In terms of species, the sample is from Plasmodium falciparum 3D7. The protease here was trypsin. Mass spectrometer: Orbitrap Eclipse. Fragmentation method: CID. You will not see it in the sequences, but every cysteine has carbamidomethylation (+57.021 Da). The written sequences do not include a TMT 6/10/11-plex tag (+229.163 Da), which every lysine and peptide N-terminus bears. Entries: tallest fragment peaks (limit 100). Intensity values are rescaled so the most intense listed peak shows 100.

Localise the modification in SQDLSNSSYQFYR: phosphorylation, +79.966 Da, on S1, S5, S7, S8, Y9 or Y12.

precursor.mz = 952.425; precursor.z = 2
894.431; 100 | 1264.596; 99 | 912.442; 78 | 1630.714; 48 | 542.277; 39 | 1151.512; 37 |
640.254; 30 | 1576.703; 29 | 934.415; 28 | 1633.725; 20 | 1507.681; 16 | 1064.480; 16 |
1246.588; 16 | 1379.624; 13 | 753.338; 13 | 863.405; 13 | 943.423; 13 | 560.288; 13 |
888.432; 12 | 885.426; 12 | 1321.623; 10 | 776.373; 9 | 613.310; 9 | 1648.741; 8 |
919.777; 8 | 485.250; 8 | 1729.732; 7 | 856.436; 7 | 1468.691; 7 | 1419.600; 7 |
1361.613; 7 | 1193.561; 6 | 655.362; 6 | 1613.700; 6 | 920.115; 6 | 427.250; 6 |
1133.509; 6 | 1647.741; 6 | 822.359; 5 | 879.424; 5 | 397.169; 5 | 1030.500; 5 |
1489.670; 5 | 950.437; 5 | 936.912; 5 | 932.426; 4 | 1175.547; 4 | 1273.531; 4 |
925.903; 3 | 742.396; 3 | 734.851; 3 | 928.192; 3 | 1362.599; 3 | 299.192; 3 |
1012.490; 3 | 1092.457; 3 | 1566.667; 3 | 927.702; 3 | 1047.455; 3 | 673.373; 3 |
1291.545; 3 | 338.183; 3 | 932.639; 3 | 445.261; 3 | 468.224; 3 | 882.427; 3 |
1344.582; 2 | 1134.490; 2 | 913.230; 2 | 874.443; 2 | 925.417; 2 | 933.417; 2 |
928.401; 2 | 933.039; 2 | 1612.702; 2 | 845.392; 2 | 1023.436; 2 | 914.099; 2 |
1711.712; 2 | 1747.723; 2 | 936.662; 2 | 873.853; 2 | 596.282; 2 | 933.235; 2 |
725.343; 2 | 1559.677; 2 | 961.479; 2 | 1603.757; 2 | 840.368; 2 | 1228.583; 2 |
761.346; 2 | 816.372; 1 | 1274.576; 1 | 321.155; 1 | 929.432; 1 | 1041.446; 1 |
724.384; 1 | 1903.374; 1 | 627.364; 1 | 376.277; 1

Evidence: b3+ at 640.254, y9+ at 1151.512 and y10+ at 1264.596. Fits S1. Does not fit S5. The assignment to S1 agrees with b3+ at 640.254, y9+ at 1151.512 and y10+ at 1264.596, while the assignment to S7 does not. Agreement with b3+ at 640.254, y9+ at 1151.512 and y10+ at 1264.596 is found for S1 but not for S8. The modified site is S1, giving S(ph)QDLSNSSYQFYR.

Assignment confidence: secure
Interpreted peaks:
321.155: y2-NH3+
338.183: y2+
397.169: b1+
427.250: b2-H3PO4+
468.224: y3-NH3+
485.250: y3+
542.277: b3-H3PO4+
596.282: y4-NH3+
613.310: y4+
640.254: b3+
655.362: b4-H3PO4+
725.343: a4+
742.396: b5-H3PO4+
753.338: b4+
776.373: y5+
822.359: b5-H2O+
840.368: b5+
845.392: y6-H2O+
856.436: b6-H3PO4+
863.405: y6+
932.426: y7-H2O+
933.417: y7-NH3+
943.423: precursor-H2O++
950.437: y7+
1023.436: b7-H2O+
1030.500: b8-H3PO4+
1041.446: b7+
1047.455: y8-NH3+
1064.480: y8+
1133.509: y9-H2O+
1134.490: y9-NH3+
1151.512: y9+
1193.561: b9-H3PO4+
1246.588: y10-H2O+
1264.596: y10+
1273.531: b9-H2O+
1291.545: b9+
1321.623: b10-H3PO4+
1361.613: y11-H2O+
1362.599: y11-NH3+
1379.624: y11+
1419.600: b10+
1468.691: b11-H3PO4+
1489.670: y12-H2O+
1507.681: y12+
1566.667: b11+
1711.712: b12-H2O+
1729.732: b12+